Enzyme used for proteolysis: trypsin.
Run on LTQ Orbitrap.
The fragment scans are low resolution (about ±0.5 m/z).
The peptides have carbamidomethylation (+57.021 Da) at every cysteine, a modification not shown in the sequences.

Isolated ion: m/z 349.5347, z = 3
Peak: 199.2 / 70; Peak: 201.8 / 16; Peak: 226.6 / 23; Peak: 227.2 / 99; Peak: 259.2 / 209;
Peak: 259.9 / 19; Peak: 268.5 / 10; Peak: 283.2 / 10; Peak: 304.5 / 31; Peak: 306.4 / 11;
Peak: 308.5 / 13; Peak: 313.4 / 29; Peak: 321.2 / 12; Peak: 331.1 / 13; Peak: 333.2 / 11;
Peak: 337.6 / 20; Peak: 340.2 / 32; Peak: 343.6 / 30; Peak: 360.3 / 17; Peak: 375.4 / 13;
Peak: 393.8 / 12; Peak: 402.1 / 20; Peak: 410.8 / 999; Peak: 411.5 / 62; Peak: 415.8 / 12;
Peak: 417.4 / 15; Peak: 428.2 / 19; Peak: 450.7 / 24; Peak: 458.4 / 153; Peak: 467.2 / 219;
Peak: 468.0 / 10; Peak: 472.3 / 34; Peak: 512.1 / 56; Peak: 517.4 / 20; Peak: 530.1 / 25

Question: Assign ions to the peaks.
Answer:
259.2: y4++
410.8: y7++
467.2: y8++
227.2: b2
530.1: b5
450.7: b8++
458.4: y8-H2O++
343.6: precursor-H2O+++

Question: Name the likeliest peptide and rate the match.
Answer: {"ILTSDDRVK": "secure"}

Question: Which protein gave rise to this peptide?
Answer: Succinate--CoA ligase [ADP-forming] subunit beta, mitochondrial (Os02g0621700, Q6K9N6), residues 339 to 347.

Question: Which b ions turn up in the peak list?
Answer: b2, b5 and b8.

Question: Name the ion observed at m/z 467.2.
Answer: That's y8++ at m/z 467.2, in other words the last 8 residues (LTSDDRVK), charge 2+.